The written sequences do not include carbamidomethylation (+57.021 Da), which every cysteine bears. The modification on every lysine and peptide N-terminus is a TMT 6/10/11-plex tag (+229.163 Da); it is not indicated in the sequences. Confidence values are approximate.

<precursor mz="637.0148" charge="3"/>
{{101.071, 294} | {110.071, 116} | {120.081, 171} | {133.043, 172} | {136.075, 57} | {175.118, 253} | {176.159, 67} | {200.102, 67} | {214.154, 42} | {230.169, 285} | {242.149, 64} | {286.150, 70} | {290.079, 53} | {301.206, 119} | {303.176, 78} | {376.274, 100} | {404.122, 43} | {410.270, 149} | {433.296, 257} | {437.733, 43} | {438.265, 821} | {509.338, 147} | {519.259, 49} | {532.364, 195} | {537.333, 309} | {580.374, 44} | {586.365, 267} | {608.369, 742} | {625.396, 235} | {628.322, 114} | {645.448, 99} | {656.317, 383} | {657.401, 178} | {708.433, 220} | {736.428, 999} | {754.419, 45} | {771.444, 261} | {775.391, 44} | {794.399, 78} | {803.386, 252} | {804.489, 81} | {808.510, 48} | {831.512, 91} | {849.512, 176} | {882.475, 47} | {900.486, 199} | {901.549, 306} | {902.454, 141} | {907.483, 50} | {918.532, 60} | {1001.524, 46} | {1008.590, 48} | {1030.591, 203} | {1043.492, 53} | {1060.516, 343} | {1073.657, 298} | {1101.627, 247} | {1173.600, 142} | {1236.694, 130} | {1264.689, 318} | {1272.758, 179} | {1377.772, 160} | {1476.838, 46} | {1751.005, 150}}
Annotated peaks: b5 (736.428) | b2 (438.265) | b4 (608.369) | y9 (1060.516) | b3 (537.333) | Q immonium (101.071) | tag ion (230.169) | y5 (586.365) | y7 (771.444) | y1 (175.118) | a5 (708.433) | y8 (900.486) | y6 (657.401) | b6 (849.512) | C(cam) immonium (133.043) | a2 (410.270) | a3 (509.338) | y10 (1173.600) | b1 (301.206) | H immonium (110.071) | y2 (303.176) | y2-NH3 (286.150) | int AQ (200.102) | int QL (242.149) | y9-NH3 (1043.492) | int CE (290.079) | y8-H2O (882.475) | y7-NH3 (754.419) | a4 (580.374) | int CEN (404.122) | int QL-CO (214.154)
Best hit: AHVAQLCENAGLLQR, 99%
PTMs: only the fixed ones
Formula: C78[13C]4H138N25[15N]O24S
Precursor error: +1.2 ppm
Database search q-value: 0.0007
Protein match: Clathrin heavy chain (NEMVEDRAFT_v1g163153, A7RVC0)
Location: 612-626
Order taken from the database: G11-L13

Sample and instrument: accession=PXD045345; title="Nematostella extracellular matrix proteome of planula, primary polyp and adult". Organism of origin: Nematostella vectensis. Sample conditions: material: decellularized mesoglea (extracellular matrix). Digestion: trypsin. Acquired on Q Exactive.